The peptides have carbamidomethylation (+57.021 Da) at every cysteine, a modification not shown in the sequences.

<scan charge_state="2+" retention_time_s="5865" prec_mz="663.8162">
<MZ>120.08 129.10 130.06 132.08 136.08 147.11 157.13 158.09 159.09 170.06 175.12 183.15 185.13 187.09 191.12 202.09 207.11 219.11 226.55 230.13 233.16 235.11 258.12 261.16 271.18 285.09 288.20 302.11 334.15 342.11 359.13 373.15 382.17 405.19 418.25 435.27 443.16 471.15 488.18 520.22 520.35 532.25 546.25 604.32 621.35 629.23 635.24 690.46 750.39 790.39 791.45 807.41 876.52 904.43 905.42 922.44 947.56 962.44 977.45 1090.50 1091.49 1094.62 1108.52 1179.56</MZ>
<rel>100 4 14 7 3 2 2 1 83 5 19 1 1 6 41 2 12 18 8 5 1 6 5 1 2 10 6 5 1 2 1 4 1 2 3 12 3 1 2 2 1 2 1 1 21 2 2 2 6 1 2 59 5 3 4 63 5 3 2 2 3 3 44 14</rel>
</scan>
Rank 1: FAWDGEWFIR
Chance of being right: 99%
Molecular formula: C66H83N15O15 | Matched intensity: 82% | Bonds covered: 9 of 9 | From protein: Cellobiose phosphorylase (Ferpe_0816, H9UBN9) | Residues: 535-544 | Organism: Fervidobacterium pennivorans | Precursor neutral mass: 1325.618 Da
Interpreted peaks: 120.08 = F immonium | 159.09 = W immonium | 922.44 = y7 | 807.41 = y6 | 1108.52 = y8 | 191.12 = a2 | 621.35 = y4 | 175.12 = y1 | 219.11 = b2 | 1179.56 = y9 | 435.27 = y3 | 288.20 = y2 | 750.39 = y5 | 302.11 = internal WD | 230.13 = internal AW-28 | 258.12 = internal AW | 373.15 = internal AWD | 905.42 = y7-17 | 904.43 = y7-18 | 418.25 = y3-17 | 1091.49 = y8-17 | 488.18 = internal WDGE | 520.22 = b4 | 271.18 = y2-17 | 1090.50 = y8-18 | 405.19 = b3 | 604.32 = y4-17 | 261.16 = internal FI | 546.25 = y8-17^2 | 359.13 = internal WDG | 233.16 = internal FI-28 | 790.39 = y6-17 | 158.09 = y1-17

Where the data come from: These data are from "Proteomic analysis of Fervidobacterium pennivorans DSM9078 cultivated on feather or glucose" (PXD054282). The sample was taken from Fervidobacterium pennivorans DSM 9078. Recorded for this sample: strain: DSM 9078; genome: CP003260. Protein digestion was performed with trypsin. Instrument of acquisition: Orbitrap Exploris 480.